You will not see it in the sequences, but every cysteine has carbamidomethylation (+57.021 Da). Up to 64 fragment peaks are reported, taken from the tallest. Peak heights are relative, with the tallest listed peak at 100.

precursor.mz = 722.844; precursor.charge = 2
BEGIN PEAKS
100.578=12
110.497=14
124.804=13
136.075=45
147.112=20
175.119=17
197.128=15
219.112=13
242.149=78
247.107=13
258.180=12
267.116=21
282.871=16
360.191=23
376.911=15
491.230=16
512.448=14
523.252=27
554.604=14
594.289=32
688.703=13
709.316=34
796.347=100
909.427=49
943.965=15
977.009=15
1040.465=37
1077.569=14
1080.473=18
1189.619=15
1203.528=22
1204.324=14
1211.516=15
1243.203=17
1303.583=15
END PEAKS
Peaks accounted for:
- y1 +K, 147.112
- y5, 523.252
- y6 +A, 594.289
- y7 +D, 709.316
- y8 +S, 796.347
- y9 +I, 909.427
- y10 +M, 1040.465
- y11 +Y, 1203.528
- b3 +GAL, 242.149
- Imm-Y, 136.075
Best match: GALYMISDASGTMK, probability 0.99
Molecular formula: C61H101N15O21S2; Monoisotopic mass: 1443.6738 Da; Bond coverage: 8 of 13; Protein: Scinderin like b (scinlb, A0A671XT38); Residues whose order the peaks leave open: G1-L3, S10-M13

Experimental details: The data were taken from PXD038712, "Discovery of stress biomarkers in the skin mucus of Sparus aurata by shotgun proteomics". Taxon: Sparus aurata. Recorded for this sample: material: skin mucus; treatment: hypoxia. The sample was digested using trypsin. MS/MS acquired on Q Exactive.